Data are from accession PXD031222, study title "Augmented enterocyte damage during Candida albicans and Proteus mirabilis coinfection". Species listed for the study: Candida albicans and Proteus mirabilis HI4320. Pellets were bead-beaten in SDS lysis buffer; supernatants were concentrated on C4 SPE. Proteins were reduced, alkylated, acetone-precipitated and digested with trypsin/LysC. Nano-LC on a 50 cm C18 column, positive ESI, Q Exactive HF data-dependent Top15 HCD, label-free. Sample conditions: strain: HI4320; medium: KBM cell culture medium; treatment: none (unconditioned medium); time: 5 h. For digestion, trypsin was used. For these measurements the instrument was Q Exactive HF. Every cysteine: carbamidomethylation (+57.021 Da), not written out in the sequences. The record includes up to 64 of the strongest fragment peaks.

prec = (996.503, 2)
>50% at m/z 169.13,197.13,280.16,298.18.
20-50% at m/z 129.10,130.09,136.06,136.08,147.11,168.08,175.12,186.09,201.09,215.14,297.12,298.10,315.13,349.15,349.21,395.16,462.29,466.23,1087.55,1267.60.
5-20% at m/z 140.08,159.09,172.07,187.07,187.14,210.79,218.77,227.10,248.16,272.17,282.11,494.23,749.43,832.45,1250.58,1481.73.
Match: QGEPVTLGTASSDTWLTTK
How sure: 99%
Modified residues: none
Monoisotopic mass: 1990.9848 Da
Share of listed intensity explained: 76%
Bonds covered: 9 of 18
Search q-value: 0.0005
From protein: Phospholipid-binding lipoprotein (PMI3689, B4EXN9)
Location: 114-132
Taxon: Proteus mirabilis
Measured neutral mass: 1990.991 Da
Matched peaks:
169.13  int(PV-CO)
197.13  int(PV)
280.16  int(PVT-H2O)
298.18  int(PVT)
315.13  b3
129.10  y1-H2O
349.21  y3
298.10  b3-NH3
462.29  y4
147.11  y1
168.08  b2-H2O
1267.60  y12
395.16  b4-NH3
297.12  b3-H2O
130.09  y1-NH3
215.14  int(TL)
186.09  b2
248.16  y2
494.23  b5-NH3
187.14  int(TL-CO)
749.43  y6
159.09  Imm-W
1250.58  y12-NH3
1481.73  y14
227.10  int(EP)
187.07  int(GE)